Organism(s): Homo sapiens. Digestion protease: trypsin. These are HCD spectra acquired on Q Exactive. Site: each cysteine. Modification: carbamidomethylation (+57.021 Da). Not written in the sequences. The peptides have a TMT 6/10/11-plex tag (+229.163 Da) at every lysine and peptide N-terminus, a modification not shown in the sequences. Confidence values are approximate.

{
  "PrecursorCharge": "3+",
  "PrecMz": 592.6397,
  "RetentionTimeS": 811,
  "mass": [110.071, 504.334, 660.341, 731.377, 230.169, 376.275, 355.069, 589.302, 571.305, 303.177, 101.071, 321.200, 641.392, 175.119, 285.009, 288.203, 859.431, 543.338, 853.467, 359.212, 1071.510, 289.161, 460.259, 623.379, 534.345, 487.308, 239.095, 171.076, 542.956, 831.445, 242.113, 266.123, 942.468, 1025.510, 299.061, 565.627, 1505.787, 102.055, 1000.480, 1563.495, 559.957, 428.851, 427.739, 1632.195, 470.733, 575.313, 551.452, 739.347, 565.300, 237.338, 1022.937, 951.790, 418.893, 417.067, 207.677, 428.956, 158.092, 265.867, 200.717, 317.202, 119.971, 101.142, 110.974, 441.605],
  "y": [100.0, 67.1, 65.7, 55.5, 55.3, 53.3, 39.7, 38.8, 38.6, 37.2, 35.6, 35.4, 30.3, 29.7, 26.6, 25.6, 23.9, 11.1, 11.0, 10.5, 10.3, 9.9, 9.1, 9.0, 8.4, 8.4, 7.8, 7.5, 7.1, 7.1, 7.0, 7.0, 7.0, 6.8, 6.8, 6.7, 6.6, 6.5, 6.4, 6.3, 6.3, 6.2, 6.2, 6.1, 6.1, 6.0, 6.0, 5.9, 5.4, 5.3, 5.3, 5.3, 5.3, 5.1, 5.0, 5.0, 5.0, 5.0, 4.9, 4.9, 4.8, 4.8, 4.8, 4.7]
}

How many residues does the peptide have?
11 residues.

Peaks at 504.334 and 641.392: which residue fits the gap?
Subtraction gives 137.058, which matches the residue mass of histidine (H) (137.059).

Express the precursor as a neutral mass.
That works out to 1774.897 Da: (m/z − 1.00728) × 3.

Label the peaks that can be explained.
H immonium 110.071 | y2 504.334 | b4 660.341 | b5 731.377 | whole tag 230.169 | y1 376.275 | b3 589.302 | prec-CH4SO 3+ 571.305 | Q immonium 101.071 | y3 2+ 321.200 | y3 641.392 | b6 859.431 | y5-CH4SO 853.467 | b1 359.212 | b8-CH4SO 1071.510 | b2 460.259 | y3-H2O 623.379 | y2-NH3 487.308 | a6 831.445 | int HQ 266.123 | b7-CH4SO 942.468 | E immonium 102.055

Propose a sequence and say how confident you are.
ETEAAQM[Oxidation]EHQK
Chance of being right: 0.99

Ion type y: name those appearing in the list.
y1, y2 and y3.

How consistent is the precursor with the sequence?
Theory gives m/z 592.6381; the error is then +2.7 ppm.